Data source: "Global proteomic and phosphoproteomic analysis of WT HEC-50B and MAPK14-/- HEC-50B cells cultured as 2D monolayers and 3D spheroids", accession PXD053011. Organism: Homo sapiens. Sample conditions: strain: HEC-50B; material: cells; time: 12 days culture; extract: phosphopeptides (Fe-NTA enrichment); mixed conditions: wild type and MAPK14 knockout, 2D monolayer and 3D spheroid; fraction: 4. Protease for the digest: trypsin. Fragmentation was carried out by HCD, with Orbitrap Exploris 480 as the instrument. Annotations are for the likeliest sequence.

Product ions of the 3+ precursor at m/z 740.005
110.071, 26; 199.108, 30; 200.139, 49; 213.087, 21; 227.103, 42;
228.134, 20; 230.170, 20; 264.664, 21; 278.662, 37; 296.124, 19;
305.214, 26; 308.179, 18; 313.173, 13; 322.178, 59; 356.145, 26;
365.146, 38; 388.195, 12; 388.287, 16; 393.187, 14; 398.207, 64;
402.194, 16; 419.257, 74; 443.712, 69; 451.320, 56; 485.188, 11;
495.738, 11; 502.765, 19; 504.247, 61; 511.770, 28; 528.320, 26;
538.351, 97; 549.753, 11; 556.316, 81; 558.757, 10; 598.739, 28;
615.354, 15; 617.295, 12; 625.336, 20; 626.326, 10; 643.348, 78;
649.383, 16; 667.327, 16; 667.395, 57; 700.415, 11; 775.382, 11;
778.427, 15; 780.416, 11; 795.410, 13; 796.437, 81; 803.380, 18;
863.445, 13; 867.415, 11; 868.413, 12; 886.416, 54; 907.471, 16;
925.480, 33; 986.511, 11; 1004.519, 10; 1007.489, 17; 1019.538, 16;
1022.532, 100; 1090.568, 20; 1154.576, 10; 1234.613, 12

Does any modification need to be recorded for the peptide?
Yes. Reportable: a TMTpro tag on the N-terminus, carbamidomethylation on C4, phosphorylation on T5 and a TMTpro tag on K13.

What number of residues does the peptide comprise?
Residues: 13.

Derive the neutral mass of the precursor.
2216.993 Da. Working: subtract the proton mass 1.00728 from the m/z, then multiply by 3.

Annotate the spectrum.
451.32 y1
538.35 y2
667.40 y3
796.44 y4
925.48 y5
1022.53 y6
511.77 y6 2+
1234.61 y8
419.26 b1
556.32 b2
278.66 b2 2+
643.35 b3
322.18 b3 2+
803.38 b4
402.19 b4 2+
598.74 b7 2+
649.38 y3-H2O
778.43 y4-H2O
907.47 y5-H2O
1004.52 y6-H2O
502.77 y6-H2O 2+
625.34 b3-H2O
626.33 b3-NH3
313.17 b3-H2O 2+
393.19 b4-H2O 2+
886.42 b5-H3PO4
443.71 b5-H3PO4 2+
549.75 b7-H3PO4 2+
528.32 a2
615.35 a3
775.38 a4
199.11 internal PE-CO
213.09 internal PD
227.10 internal PE
356.15 internal PEE
485.19 internal PEEE
110.07 immonium H
305.21 tag ion

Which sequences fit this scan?
[TMTpro]-NHSC[Carbamidomethyl]T[Phospho]PDPEEESK[TMTpro], high

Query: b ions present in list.
b1, b2, b3, b4 and b7.

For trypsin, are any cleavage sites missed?
Missed cleavages: none.